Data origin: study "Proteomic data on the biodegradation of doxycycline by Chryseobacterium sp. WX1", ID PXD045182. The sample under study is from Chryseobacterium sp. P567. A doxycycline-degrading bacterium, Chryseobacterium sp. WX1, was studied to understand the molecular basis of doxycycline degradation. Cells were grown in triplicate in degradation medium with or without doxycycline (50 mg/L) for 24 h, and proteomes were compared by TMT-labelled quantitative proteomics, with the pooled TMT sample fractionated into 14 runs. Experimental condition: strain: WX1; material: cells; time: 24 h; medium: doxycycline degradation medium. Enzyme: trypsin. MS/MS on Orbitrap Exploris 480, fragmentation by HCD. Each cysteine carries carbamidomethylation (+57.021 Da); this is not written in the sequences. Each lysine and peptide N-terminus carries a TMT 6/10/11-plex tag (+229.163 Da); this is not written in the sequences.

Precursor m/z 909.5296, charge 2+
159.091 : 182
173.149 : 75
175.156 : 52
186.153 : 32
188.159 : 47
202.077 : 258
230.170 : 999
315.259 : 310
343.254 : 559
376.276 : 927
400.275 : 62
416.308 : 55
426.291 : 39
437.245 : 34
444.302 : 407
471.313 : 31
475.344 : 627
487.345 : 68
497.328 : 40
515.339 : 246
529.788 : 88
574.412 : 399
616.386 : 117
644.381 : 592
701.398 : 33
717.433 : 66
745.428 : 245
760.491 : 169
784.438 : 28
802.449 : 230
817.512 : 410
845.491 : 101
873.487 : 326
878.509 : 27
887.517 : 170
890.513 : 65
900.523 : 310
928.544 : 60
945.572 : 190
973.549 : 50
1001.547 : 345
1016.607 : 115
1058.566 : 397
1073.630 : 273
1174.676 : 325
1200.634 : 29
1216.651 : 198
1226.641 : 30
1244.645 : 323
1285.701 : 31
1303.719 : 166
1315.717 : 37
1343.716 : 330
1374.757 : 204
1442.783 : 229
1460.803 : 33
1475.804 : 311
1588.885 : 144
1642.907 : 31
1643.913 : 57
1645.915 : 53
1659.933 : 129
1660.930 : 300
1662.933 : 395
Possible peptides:
#1 LTAETGAQGWVVK | near certain
Calculated monoisotopic mass: 1817.0453 Da | Bonds covered: 12 of 12
Peak labels: imm W = 159.091, tag ion = 230.170, a1+ = 315.259, b1+ = 343.254, y1+ = 376.276, a2+ = 416.308, b2-H2O+ = 426.291, b2+ = 444.302, y2+ = 475.344, a3+ = 487.345, b3-H2O+ = 497.328, b3+ = 515.339, y3+ = 574.412, a4+ = 616.386, b4+ = 644.381, a5+ = 717.433, b5+ = 745.428, y4+ = 760.491, b6-H2O+ = 784.438, b6+ = 802.449, y5+ = 817.512, a7+ = 845.491, b7+ = 873.487, p-H2O++ = 900.523, y6-NH3+ = 928.544, y6+ = 945.572, a8+ = 973.549, b8+ = 1001.547, y7+ = 1016.607, b9+ = 1058.566, y8+ = 1073.630, y9+ = 1174.676, a10+ = 1216.651, b10-H2O+ = 1226.641, b10+ = 1244.645, y10-H2O+ = 1285.701, y10+ = 1303.719, a11+ = 1315.717, b11+ = 1343.716, y11+ = 1374.757, b12+ = 1442.783, y12+ = 1475.804